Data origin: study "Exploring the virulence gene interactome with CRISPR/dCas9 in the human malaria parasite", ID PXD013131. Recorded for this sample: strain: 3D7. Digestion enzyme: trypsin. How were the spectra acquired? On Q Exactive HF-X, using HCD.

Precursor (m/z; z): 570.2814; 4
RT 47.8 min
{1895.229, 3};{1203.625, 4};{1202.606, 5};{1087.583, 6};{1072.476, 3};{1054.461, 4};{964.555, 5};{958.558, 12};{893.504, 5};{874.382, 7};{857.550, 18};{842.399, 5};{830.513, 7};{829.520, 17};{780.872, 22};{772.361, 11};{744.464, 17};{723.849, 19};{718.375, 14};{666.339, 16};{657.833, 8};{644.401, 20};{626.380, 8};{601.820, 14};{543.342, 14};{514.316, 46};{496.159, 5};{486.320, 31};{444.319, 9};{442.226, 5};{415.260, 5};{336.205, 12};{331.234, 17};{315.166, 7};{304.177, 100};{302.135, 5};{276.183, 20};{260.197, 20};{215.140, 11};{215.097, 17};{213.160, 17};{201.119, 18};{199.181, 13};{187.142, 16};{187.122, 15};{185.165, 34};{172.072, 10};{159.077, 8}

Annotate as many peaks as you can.
201.119 b3 2+ | 260.197 y2 | 276.183 a2 | 304.177 b2 | 315.166 internal EGK | 331.234 y3 | 415.260 y8 2+ | 444.319 y4 | 486.320 a4 | 514.316 b4 | 601.820 y11 2+ | 626.380 y6-H2O | 644.401 y6 | 657.833 y12-NH3 2+ | 666.339 y12 2+ | 718.375 b6 | 723.849 y13 2+ | 772.361 y14-NH3 2+ | 780.872 y14 2+ | 829.520 y8 | 874.382 y16-NH3 2+ | 958.558 y9 | 1087.583 y10

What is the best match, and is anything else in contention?
RFPLGM[+15.9949]NDEDEEGKEALAIK (99%)